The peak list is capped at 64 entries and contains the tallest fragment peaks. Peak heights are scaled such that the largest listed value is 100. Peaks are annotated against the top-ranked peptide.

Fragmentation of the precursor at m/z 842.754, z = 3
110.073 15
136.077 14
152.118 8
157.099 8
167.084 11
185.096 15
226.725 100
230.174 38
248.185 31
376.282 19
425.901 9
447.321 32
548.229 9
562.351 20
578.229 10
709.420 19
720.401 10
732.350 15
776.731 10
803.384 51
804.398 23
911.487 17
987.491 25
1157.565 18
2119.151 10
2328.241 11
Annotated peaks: 230.174 whole tag, 376.282 y1, 447.321 y2, 562.351 y3, 709.420 y4, 732.350 b5, 803.384 b6, 804.398 b6 iso1, 911.487 y6, 987.491 b8, 1157.565 y8
Top candidate: [TMT6plex]-SGDENAPSPSVVMDSDFDAK[TMT6plex]
Confidence: probable
Theoretical neutral mass: 2525.1997 Da; Bond coverage: 9 of 19; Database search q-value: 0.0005

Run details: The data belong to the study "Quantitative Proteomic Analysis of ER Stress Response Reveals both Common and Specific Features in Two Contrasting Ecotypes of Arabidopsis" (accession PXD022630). Organism(s): Arabidopsis thaliana. Sample details: material: whole seedlings. Cleavage enzyme: trypsin. Spectra from Q Exactive, fragmentation method HCD.